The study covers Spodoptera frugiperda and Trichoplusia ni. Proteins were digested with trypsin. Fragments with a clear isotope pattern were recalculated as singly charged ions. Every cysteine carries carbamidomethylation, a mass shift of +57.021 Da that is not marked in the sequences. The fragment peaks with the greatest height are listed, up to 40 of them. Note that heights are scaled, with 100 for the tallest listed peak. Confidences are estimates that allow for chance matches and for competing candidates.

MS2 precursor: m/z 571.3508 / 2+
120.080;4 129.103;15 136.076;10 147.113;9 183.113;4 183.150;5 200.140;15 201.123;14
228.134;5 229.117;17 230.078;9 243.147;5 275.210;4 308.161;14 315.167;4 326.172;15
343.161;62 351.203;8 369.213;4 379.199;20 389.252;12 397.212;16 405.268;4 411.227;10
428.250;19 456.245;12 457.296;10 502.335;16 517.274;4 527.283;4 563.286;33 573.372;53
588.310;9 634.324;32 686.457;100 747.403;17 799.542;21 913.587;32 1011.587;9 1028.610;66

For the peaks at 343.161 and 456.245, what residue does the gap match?
With a residue mass of 113.084, leucine or isoleucine (L/I) matches the gap of 113.084.

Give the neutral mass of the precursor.
Evaluating 2 × (m/z − 1.00728) gives 1140.687 Da.

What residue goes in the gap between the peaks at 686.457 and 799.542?
Measured gap 113.085 versus residue mass 113.084: a match to leucine or isoleucine (L/I).

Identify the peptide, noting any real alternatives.
#1 IDNILALNKK (very high)

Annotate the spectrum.
y6 = 686.457 | y9 = 1028.610 | b3 = 343.161 | y5 = 573.372 | y8 = 913.587 | y7 = 799.542 | a4 = 428.250 | b2 = 229.117 | y4 = 502.335 | int. NI-CO = 200.140 | y1-H2O = 129.103 | a2 = 201.123 | y3 = 389.252 | b4 = 456.245 | y8^2+ = 457.296 | int. DN = 230.078 | y9-NH3 = 1011.587 | y1 = 147.113 | int. NI = 228.134 | int. NK = 243.147 | y2 = 275.210 | a3 = 315.167

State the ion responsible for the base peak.
The annotation at m/z 686.457 is y6, which stands for the last 6 residues (LALNKK), charge 1+.

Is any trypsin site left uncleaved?
The peptide has 1, after K9.

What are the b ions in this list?
b2, b3 and b4.

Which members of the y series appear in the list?
y1, y2, y3, y4, y5, y6, y7, y8 and y9.